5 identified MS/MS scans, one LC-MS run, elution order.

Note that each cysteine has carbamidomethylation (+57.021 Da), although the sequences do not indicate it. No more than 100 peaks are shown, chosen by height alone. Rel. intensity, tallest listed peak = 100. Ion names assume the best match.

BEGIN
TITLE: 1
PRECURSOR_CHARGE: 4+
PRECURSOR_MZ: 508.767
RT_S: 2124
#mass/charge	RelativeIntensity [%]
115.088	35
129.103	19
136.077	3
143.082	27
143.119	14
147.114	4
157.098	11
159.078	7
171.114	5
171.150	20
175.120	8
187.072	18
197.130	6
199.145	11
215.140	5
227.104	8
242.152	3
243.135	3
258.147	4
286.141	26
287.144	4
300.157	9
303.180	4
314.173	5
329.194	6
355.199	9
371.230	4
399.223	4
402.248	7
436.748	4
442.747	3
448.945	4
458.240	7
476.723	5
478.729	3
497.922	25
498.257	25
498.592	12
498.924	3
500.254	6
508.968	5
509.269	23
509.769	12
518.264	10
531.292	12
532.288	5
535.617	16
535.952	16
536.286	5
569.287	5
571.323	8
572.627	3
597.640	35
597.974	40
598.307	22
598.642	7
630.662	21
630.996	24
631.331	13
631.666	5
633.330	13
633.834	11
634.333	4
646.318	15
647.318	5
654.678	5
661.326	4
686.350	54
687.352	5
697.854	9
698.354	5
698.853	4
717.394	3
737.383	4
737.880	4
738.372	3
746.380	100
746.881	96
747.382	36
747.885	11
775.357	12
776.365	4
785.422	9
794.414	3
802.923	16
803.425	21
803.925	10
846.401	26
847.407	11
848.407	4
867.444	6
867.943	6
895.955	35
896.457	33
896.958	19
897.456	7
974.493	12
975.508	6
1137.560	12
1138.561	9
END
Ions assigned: a2 115.088 | imm. Y 136.077 | b2 143.082 | b3 242.152 | VGEL internal 399.223 | y12^3 497.922 | y12^3+i 498.257 | y12^3+2i 498.592 | y12^3+3i 498.924 | y13^3 535.617 | y13^3+i 535.952 | y13^3+2i 536.286 | y9^2 569.287 | y15^3 597.640 | y15^3+i 597.974 | y15^3+2i 598.307 | y15^3+3i 598.642 | y16^3 630.662 | y16^3+i 630.996 | y16^3+2i 631.331 | y16^3+3i 631.666 | y10^2 633.330 | y10^2+i 633.834 | y10^2+2i 634.333 | y11^2 697.854 | y11^2+i 698.354 | y11^2+2i 698.853 | y12-H2O^2 737.383 | y12-H2O^2+i 737.880 | y12^2 746.380 | y12^2+i 746.881 | y12^2+2i 747.382 | y12^2+3i 747.885 | y13-NH3^2 794.414 | y13^2 802.923 | y13^2+i 803.425 | y13^2+2i 803.925 | y14^2 867.444 | y14^2+i 867.943 | y15^2 895.955 | y15^2+i 896.457 | y15^2+2i 896.958 | y15^2+3i 897.456 | y9 1137.560 | y9+i 1138.561
Candidates, best first:
1) AAVGELPEKSKLQEIYQE, 90%

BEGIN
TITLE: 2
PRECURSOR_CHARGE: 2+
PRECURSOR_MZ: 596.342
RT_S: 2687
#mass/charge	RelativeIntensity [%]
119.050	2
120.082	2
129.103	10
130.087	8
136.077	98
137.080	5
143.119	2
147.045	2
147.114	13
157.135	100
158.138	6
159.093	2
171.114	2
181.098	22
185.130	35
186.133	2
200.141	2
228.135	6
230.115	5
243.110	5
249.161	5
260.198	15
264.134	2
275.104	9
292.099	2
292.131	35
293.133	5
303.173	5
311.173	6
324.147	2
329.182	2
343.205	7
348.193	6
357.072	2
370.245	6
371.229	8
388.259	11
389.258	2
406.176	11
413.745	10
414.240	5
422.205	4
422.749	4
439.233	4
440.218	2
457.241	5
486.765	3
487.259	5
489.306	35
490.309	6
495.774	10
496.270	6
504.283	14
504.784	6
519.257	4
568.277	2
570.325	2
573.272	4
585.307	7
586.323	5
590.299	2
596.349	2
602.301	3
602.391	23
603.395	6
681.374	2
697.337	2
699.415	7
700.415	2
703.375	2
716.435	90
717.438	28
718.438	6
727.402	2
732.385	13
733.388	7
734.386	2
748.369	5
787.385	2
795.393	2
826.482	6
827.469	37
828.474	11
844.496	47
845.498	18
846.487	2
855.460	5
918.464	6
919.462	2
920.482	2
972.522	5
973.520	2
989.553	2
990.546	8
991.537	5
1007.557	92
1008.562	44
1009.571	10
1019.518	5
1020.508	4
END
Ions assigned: y1-H2O 129.103 | y1-NH3 130.087 | imm. Y 136.077 | imm. Y+i 137.080 | y1 147.114 | a2 157.135 | a2+i 158.138 | b2 185.130 | b2+i 186.133 | NL-CO internal 200.141 | NL internal 228.135 | TQ internal 230.115 | QN internal 243.110 | y2 260.198 | YQ-CO internal 264.134 | YQ internal 292.131 | YQ internal+i 293.133 | NLT-H2O internal 311.173 | NLT internal 329.182 | b3 348.193 | y3-H2O 370.245 | y3-NH3 371.229 | y3 388.259 | YQN internal 406.176 | y7-H2O^2 413.745 | y7-NH3^2 414.240 | y7^2 422.749 | QNLT internal 457.241 | y4 489.306 | y4+i 490.309 | y8-NH3^2 495.774 | y8^2 504.283 | y8^2+i 504.784 | IYQN internal 519.257 | b5-NH3 573.272 | b5 590.299 | y5 602.391 | y5+i 603.395 | b6 703.375 | y6 716.435 | y6+i 717.438 | y6+2i 718.438 | y7-H2O 826.482 | y7-NH3 827.469 | y7-NH3+i 828.474 | y7 844.496 | y7+i 845.498 | y8-H2O 989.553 | y8 1007.557 | y8+i 1008.562 | y8+2i 1009.571
Candidates, best first:
1) AIYQNLTQLK, 99%

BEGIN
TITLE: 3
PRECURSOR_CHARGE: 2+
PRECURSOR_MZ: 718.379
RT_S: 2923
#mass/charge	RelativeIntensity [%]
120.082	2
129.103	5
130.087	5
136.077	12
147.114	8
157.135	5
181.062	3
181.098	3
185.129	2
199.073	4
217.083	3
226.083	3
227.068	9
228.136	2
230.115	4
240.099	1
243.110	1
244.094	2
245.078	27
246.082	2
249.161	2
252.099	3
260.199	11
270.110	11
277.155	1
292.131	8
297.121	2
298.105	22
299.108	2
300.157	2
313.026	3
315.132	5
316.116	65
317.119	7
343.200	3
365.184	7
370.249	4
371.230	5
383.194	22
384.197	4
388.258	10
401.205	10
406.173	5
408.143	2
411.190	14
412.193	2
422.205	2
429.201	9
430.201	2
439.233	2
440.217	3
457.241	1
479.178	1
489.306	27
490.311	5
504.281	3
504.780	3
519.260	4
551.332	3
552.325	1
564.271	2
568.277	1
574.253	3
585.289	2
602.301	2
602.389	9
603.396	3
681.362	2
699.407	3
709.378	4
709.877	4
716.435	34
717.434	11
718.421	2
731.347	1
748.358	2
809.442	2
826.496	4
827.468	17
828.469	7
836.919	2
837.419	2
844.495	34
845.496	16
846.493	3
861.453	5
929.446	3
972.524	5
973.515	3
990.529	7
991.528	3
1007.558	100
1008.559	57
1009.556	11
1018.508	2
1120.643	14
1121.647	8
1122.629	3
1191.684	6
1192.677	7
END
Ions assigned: y1-H2O 129.103 | y1-NH3 130.087 | imm. Y 136.077 | y1 147.114 | AI-CO internal 157.135 | AI internal 185.129 | a2 217.083 | b2-H2O 227.068 | NL internal 228.136 | TQ internal 230.115 | QN internal 243.110 | b2 245.078 | b2+i 246.082 | IY-CO internal 249.161 | y2 260.199 | IY internal 277.155 | YQ internal 292.131 | b3-H2O 298.105 | b3-H2O+i 299.108 | DAI internal 300.157 | b3 316.116 | b3+i 317.119 | LTQ internal 343.200 | y3-H2O 370.249 | y3-NH3 371.230 | y3 388.258 | a4 401.205 | YQN internal 406.173 | b4-H2O 411.190 | b4-H2O+i 412.193 | b4 429.201 | b4+i 430.201 | QNLT internal 457.241 | y4 489.306 | y4+i 490.311 | y8^2 504.281 | y8^2+i 504.780 | IYQN internal 519.260 | b5-H2O 574.253 | y5 602.389 | y5+i 603.396 | y6-NH3 699.407 | p-H2O^2 709.378 | p-H2O^2+i 709.877 | y6 716.435 | y6+i 717.434 | y7-NH3 827.468 | y7-NH3+i 828.469 | y7 844.495 | y7+i 845.496 | y7+2i 846.493 | b8-H2O 929.446 | y8-NH3 990.529 | y8-NH3+i 991.528 | y8 1007.558 | y8+i 1008.559 | y8+2i 1009.556 | y9 1120.643 | y9+i 1121.647 | y10 1191.684
Candidates, best first:
1) Q[+0.9840]DAIYQNLTQLK, 99%

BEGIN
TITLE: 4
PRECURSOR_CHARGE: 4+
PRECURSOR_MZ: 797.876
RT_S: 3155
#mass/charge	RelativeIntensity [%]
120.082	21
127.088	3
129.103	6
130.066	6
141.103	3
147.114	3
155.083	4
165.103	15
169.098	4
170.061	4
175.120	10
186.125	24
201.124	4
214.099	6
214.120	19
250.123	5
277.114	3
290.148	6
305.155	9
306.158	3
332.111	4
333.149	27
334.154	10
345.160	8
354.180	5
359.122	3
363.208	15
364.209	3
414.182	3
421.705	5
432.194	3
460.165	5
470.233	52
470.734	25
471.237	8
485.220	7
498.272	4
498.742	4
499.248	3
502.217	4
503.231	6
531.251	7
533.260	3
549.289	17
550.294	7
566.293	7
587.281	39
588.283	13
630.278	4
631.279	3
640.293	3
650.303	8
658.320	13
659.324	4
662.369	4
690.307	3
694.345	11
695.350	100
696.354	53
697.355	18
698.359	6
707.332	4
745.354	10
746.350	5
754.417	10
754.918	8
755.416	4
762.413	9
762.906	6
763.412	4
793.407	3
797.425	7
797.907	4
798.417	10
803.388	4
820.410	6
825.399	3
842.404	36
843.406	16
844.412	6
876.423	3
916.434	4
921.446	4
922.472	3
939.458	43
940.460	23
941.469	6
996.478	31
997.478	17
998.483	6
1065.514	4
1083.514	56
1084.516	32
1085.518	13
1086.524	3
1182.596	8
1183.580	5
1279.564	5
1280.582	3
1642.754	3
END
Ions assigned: imm. F 120.082 | GP-CO internal 127.088 | AP-CO internal 141.103 | GP internal 155.083 | AP internal 169.098 | y1 175.120 | NV-CO internal 186.125 | NV internal 214.120 | y2 290.148 | TDD internal 332.111 | NVM internal 345.160 | DDQ internal 359.122 | b7^2 421.705 | NVMS internal 432.194 | y9^2 470.233 | y9^2+i 470.734 | y9^2+2i 471.237 | y10^2 498.742 | y10^2+i 499.248 | y11-H2O^2 533.260 | y5 587.281 | y5+i 588.283 | y6 658.320 | y6+i 659.324 | y7 745.354 | b7 842.404 | b7+i 843.406 | b7+2i 844.412 | y9-H2O 921.446 | y9 939.458 | y9+i 940.460 | y9+2i 941.469 | y10 996.478 | y10+i 997.478 | y10+2i 998.483 | y11-H2O 1065.514 | y11 1083.514 | y11+i 1084.516 | y11+2i 1085.518 | y11+3i 1086.524
Candidates, best first:
1) QDEINKNVMSAFGLTDDQVSGPPSAPAEDR, 99%

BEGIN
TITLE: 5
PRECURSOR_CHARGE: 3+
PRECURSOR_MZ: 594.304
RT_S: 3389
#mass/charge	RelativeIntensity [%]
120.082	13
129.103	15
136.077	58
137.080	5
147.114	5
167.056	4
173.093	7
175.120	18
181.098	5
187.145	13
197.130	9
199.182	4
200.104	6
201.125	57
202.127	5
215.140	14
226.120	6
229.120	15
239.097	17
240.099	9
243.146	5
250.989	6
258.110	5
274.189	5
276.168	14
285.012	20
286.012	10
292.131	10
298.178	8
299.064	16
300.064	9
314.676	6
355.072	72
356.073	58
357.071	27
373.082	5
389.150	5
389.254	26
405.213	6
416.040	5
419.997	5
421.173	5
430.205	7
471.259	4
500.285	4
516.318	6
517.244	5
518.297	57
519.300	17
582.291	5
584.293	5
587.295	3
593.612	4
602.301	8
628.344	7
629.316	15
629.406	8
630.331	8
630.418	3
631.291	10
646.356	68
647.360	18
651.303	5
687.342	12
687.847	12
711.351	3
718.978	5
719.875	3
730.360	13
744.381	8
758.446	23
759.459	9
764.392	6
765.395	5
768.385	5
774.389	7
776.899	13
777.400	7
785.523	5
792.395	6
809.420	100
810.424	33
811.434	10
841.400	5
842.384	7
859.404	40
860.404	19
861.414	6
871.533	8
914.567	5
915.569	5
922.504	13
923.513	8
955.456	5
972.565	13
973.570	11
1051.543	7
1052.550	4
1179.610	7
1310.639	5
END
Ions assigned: imm. Y 136.077 | imm. Y+i 137.080 | b3^2 173.093 | y1 175.120 | LT-CO internal 187.145 | LT-H2O internal 197.130 | LT internal 215.140 | Q[+0.9840]Q internal 258.110 | y2 276.168 | YQ internal 292.131 | y5-H2O^2 314.676 | y3 389.254 | y6^2 405.213 | YQE internal 421.173 | y4-H2O 500.285 | y4 518.297 | y4+i 519.300 | y5-H2O 628.344 | y5 646.356 | y5+i 647.360 | b12-H2O^2 744.381 | y6-NH3 792.395 | y6 809.420 | y6+i 810.424 | y6+2i 811.434 | b7-NH3 842.384 | y7 922.504 | y7+i 923.513 | y8 1051.543 | y8+i 1052.550 | y9 1179.610
Candidates, best first:
1) EKSKQ[+0.9840]QEIYQELTR, 85%

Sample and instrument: Sampled organism(s): Homo sapiens. Spectra were acquired by HCD fragmentation.